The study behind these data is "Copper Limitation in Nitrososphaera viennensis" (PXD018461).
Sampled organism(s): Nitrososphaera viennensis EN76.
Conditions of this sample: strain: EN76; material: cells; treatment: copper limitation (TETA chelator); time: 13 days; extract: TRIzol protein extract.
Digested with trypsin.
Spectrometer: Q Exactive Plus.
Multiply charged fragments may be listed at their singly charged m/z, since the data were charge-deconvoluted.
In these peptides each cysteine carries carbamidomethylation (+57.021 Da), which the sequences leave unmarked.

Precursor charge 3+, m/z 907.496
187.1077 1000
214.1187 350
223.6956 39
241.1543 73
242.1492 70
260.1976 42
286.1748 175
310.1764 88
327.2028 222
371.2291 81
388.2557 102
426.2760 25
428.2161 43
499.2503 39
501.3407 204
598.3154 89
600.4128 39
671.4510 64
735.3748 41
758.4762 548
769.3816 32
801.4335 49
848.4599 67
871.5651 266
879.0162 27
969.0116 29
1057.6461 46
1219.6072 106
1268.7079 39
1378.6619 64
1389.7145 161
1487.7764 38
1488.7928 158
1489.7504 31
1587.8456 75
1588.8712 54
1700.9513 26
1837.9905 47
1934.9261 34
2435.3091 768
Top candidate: SVVPTTQAVHLTNGGSNWLSAVIQIK
Chance of being right: 0.99
Elemental formula: C121H198N34O37
Monoisotopic mass: 2719.4657 Da
Matched intensity: 67%
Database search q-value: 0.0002
Protein: Anhydromevalonate phosphate decarboxylase (NVIE_013060, A0A060HPR1)
Protein positions: 326-351
Organism: Nitrososphaera viennensis
Residues the ladder does not order: S1-V2, P4-V9, T12-N17, I25-K26
Assigned peaks:
187.1077 1000 b2
214.1187 350 n/a
223.6956 39 n/a
241.1543 73 n/a
242.1492 70 IQ internal
260.1976 42 y2
286.1748 175 b3
310.1764 88 n/a
327.2028 222 n/a
371.2291 81 y3-17
388.2557 102 y3
426.2760 25 n/a
428.2161 43 PTTQ internal
499.2503 39 PTTQA internal
501.3407 204 y4
598.3154 89 n/a
600.4128 39 y5
671.4510 64 y6
735.3748 41 n/a
758.4762 548 y7
769.3816 32 n/a
801.4335 49 n/a
848.4599 67 n/a
871.5651 266 y8
879.0162 27 n/a
969.0116 29 n/a
1057.6461 46 y9
1219.6072 106 n/a
1268.7079 39 n/a
1378.6619 64 n/a
1389.7145 161 n/a
1487.7764 38 n/a
1488.7928 158 n/a
1489.7504 31 n/a
1587.8456 75 y15
1588.8712 54 n/a
1700.9513 26 y16
1837.9905 47 y17
1934.9261 34 n/a
2435.3091 768 y23